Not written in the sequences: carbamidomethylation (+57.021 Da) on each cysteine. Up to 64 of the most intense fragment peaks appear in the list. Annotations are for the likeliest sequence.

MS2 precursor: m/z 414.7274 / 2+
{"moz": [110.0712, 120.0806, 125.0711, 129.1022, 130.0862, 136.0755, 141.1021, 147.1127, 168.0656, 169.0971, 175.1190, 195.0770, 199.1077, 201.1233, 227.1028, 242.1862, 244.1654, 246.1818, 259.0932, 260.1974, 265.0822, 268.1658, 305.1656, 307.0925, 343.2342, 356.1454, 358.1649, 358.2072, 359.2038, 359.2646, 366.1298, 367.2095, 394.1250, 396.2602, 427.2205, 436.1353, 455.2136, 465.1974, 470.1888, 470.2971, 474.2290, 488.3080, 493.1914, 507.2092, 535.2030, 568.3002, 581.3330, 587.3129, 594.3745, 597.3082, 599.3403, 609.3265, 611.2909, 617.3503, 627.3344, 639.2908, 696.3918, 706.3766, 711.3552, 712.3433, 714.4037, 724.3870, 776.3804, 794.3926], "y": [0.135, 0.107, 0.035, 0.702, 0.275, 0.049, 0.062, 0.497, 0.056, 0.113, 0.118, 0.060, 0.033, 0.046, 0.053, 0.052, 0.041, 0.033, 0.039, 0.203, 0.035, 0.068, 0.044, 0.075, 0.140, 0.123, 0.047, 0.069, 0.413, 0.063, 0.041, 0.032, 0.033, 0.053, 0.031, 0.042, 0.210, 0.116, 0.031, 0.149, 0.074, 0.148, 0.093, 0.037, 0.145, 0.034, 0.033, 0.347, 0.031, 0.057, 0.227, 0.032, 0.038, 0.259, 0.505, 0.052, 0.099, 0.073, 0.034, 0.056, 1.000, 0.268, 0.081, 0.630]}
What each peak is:
147.1127 → y1
260.1974 → y2
359.2646 → y3
488.3080 → y4
617.3503 → y5
714.4037 → y6
470.1888 → b4
129.1022 → y1-H2O
130.0862 → y1-NH3
242.1862 → y2-H2O
470.2971 → y4-H2O
599.3403 → y5-H2O
696.3918 → y6-H2O
195.0770 → b2-NH3
356.1454 → int. PEE
455.2136 → int. PEEV
568.3002 → int. PEEVI
Top hit: NPEEVIK [99%]
Modified residues: none
Calculated monoisotopic mass: 827.4389 Da
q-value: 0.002
Observed mass: 827.440 Da
Stretches of unproven order: none

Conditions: Digestion protease: trypsin. Spectrometer: Orbitrap Exploris 480.